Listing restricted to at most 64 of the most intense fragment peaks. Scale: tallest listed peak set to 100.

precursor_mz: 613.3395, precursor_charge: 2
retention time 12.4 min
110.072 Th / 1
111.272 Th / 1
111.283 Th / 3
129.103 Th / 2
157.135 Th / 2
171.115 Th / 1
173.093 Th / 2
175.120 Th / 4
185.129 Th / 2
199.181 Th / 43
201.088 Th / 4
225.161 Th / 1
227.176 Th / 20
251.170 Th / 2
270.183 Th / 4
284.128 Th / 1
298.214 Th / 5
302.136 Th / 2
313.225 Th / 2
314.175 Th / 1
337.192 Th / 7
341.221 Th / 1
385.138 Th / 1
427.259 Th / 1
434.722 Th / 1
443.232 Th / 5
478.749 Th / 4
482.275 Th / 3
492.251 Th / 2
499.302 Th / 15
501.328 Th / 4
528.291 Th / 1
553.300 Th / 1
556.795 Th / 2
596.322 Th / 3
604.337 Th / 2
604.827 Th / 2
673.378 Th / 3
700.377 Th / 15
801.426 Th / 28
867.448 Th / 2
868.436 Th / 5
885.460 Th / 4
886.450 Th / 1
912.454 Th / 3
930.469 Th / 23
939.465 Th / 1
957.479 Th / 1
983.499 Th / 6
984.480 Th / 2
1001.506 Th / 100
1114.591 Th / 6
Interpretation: LGVAPDGDLRGR, 99%
Modifications: none
Molecular formula: C51H88N18O17
Precursor error: +5.7 ppm
Precursor neutral mass: 1224.664 Da
Order not shown by the fragments: P5-D6, G7-D8, L9-G11
Fragment ions:
m/z 171.115: b2
m/z 175.120: y1
m/z 270.183: b3
m/z 313.225: a4
m/z 337.192: y6^2+
m/z 341.221: b4
m/z 434.722: y8-NH3^2+
m/z 443.232: y8^2+
m/z 478.749: y9^2+
m/z 501.328: y4
m/z 528.291: y10^2+
m/z 553.300: b6
m/z 556.795: y11^2+
m/z 604.337: parent-H2O^2+
m/z 604.827: parent-NH3^2+
m/z 673.378: y6
m/z 867.448: y8-H2O
m/z 868.436: y8-NH3
m/z 885.460: y8
m/z 939.465: y9-NH3

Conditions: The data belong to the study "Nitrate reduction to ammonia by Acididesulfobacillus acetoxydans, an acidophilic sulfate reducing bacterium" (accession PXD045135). Sample source (organism): Acididesulfobacillus acetoxydans. Recorded for this sample: strain: DSM 29876; material: cells; medium: anoxic basal medium with glycerol and yeast extract; time: mid-exponential phase; treatment: nitrate as electron acceptor (20 mM nitrate). Protease: trypsin. Acquired on Orbitrap Exploris 480 with HCD.